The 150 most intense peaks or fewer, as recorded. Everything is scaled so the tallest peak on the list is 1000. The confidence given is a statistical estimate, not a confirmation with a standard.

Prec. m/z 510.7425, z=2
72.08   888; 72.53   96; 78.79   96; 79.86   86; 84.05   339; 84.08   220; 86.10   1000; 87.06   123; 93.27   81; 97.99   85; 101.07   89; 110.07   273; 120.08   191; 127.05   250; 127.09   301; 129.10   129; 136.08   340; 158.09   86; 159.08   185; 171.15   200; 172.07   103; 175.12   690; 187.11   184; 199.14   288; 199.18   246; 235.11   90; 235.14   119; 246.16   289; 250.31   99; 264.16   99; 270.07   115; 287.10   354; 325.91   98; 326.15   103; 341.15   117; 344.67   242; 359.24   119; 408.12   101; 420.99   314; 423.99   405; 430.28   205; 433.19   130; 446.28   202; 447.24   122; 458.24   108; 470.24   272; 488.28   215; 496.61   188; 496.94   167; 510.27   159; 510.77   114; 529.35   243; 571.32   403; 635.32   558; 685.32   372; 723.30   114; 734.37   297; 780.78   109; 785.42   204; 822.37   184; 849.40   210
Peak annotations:
m/z 175.12: y1
m/z 246.16: y2
m/z 359.24: y3
m/z 488.28: y4
m/z 635.32: y5
m/z 849.40: y7
m/z 172.07: b2
m/z 287.10: b3
m/z 158.09: y1-17
m/z 571.32: y5-64
m/z 785.42: y7-64
m/z 270.07: b3-17
m/z 72.08: Imm-V
m/z 84.05: Imm-E-18
m/z 86.10: Imm-L/I
m/z 87.06: Imm-N
Peptide matches:
1. GNDVM[Oxidation]EIAR - 0.99
Modifications: oxidation on M5
Molecular formula: C40H69N13O16S
Calculated mass: 1019.4706 Da
Precursor error: -0.1 ppm
Share of listed intensity explained: 41%
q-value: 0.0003
Precursor neutral mass: 1019.470 Da
Residues whose order the peaks leave open: G1-N2

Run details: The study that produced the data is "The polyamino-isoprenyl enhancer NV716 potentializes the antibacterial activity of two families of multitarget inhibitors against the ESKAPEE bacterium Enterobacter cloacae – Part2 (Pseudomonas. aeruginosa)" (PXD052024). Sample: Pseudomonas aeruginosa BWHPSA046. The sample: strain: PAO1; material: total cell lysate; extract: streptavidin enrichment of desthiobiotin-clicked proteins. Proteins were cut into peptides with trypsin. Acquisition instrument: Q Exactive Plus. Fragment m/z values are singly charged equivalents where a charge could be assigned, and as recorded otherwise.